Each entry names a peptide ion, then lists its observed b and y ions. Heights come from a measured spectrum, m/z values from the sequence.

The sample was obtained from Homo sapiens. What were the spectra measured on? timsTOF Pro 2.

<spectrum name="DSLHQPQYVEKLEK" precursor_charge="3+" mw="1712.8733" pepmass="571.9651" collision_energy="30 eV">
<mz_array>453.2092 517.3344 567.3137 581.2678 646.3770 699.8724 745.4454 806.3792 908.5088 1133.6201</mz_array>
<intensity_array>17 22 48 100 35 41 17 8 8 7</intensity_array>
<ann>"b4" "y4" "y9(2+)" "b5" "y5" "y11(2+)" "y6" "b7" "y7" "y9"</ann>
</spectrum>

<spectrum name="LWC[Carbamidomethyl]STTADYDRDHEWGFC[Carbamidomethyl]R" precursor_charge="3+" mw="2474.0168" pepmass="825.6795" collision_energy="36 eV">
<mz_array>300.1707 460.2013 539.2395 631.7778 689.2913 725.3188 770.8229 914.3788 964.9026 1008.4187 1088.4340 1181.4736</mz_array>
<intensity_array>14 99 32 15 26 81 49 75 29 100 63 13</intensity_array>
<ann>"b2" "b3" "y4" "y9(2+)" "y10(2+)" "y5" "y11(2+)" "y14(2+)" "y15(2+)" "y16(2+)" "y17(2+)" "y18(2+)"</ann>
</spectrum>

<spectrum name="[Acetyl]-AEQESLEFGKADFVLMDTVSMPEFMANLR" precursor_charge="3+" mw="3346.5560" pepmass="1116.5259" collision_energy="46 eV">
<mz_array>473.2831 751.3920 797.3752 853.9172 977.4873 1347.6063</mz_array>
<intensity_array>100 74 13 30 36 42</intensity_array>
<ann>"y4" "y6" "b14(2+)" "b15(2+)" "y8" "b12"</ann>
</spectrum>

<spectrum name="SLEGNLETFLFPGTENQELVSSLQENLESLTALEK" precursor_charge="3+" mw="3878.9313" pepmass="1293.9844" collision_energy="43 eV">
<mz_array>389.2395 460.2766 502.2871 561.3243 614.3144 674.4083 687.8592 744.4012 761.4404 831.4332 844.4047 880.9675 1003.5670 1104.5571 1117.6100 1187.6028 1246.6525 1251.6256 1266.6375 1315.1638 1374.7111 1388.6980 1445.2400 1518.7743 1633.8193</mz_array>
<intensity_array>27 27 7 33 30 40 19 41 21 22 23 25 14 100 7 12 30 36 6 66 33 22 18 7 22</intensity_array>
<ann>"y3" "y4" "y9(2+)" "y5" "b6" "y6" "y12(2+)" "y13(2+)" "y7" "y15(2+)" "b8" "y16(2+)" "y9" "b10" "y10" "y21(2+)" "y11" "b11" "y23(2+)" "y24(2+)" "y12" "y25(2+)" "y26(2+)" "y27(2+)" "y29(2+)"</ann>
</spectrum>

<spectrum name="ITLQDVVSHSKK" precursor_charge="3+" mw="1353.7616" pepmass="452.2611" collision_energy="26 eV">
<mz_array>275.2078 343.2032 362.2398 570.8222 571.3086 586.3307 621.3461 685.3992 784.4676 899.4945</mz_array>
<intensity_array>100 37 44 16 34 71 96 92 14 33</intensity_array>
<ann>"y2" "y6(2+)" "y3" "y10(2+)" "b5" "y5" "y11(2+)" "y6" "y7" "y8"</ann>
</spectrum>

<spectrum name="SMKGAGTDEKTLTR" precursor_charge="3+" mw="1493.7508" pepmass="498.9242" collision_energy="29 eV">
<mz_array>276.1666 309.7003 374.2216 389.2507 404.1962 475.2333 490.2984 510.7697 532.2548 546.2882 553.7610 574.7990 618.3933 638.8464 747.4359 748.3294 963.5106 1020.5320 1091.5691 1148.5906</mz_array>
<intensity_array>43 39 38 19 36 43 100 94 9 91 84 39 56 55 9 24 51 33 9 10</intensity_array>
<ann>"y2" "y5(2+)" "y6(2+)" "y3" "b4" "b5" "y4" "y9(2+)" "b6" "y10(2+)" "b11(2+)" "y11(2+)" "y5" "y12(2+)" "y6" "b8" "y8" "y9" "y10" "y11"</ann>
</spectrum>

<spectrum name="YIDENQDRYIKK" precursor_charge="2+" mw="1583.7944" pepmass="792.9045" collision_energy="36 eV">
<mz_array>275.2078 388.2918 521.2242 551.3552 635.2672 707.4563 878.3527 1034.4537 1064.5847 1197.5171 1308.6543 1310.6012 1438.6962</mz_array>
<intensity_array>100 84 68 51 14 55 14 17 58 14 46 16 39</intensity_array>
<ann>"y2" "y3" "b4" "y4" "b5" "y5" "b7" "b8" "y8" "b9" "y10" "b10" "b11"</ann>
</spectrum>

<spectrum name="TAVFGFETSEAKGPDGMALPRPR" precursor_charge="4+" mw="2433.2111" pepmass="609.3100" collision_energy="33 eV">
<mz_array>272.1605 449.2580 506.7715 525.3256 583.8086 647.8561 683.3746 709.4468 747.8959 791.4119 841.9358 897.5087 906.4571 979.9913 1008.5020 1082.0306 1082.0363 1166.6099</mz_array>
<intensity_array>10 69 45 34 90 87 46 22 44 42 63 43 43 100 20 22 11 30</intensity_array>
<ann>"b3" "y8(2+)" "y9(2+)" "y4" "y11(2+)" "y12(2+)" "y13(2+)" "y6" "y14(2+)" "y15(2+)" "y16(2+)" "y8" "y17(2+)" "y18(2+)" "y19(2+)" "b21(2+)" "y20(2+)" "y11"</ann>
</spectrum>

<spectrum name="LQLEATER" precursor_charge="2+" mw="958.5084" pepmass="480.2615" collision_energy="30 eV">
<mz_array>242.1499 304.1616 355.2340 405.2092 476.2463 605.2889 718.3730 846.4316</mz_array>
<intensity_array>7 7 4 17 45 52 100 20</intensity_array>
<ann>"b2" "y2" "b3" "y3" "y4" "y5" "y6" "y7"</ann>
</spectrum>

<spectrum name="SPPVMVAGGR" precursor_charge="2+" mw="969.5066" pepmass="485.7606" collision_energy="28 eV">
<mz_array>282.1448 360.1990 381.2133 459.2674 512.2537 590.3079 682.3593 689.3763 786.4291</mz_array>
<intensity_array>23 33 38 15 18 64 5 30 100</intensity_array>
<ann>"b3" "y4" "b4" "y5" "b5" "y6" "b7" "y7" "y8"</ann>
</spectrum>

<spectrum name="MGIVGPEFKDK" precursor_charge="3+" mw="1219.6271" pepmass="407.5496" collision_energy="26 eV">
<mz_array>382.2029 390.2347 410.7136 537.3031 555.2960 666.3457 763.3985 820.4199 919.4883</mz_array>
<intensity_array>77 19 83 60 88 19 46 100 19</intensity_array>
<ann>"y6(2+)" "y3" "y7(2+)" "y4" "b6" "y5" "y6" "y7" "y8"</ann>
</spectrum>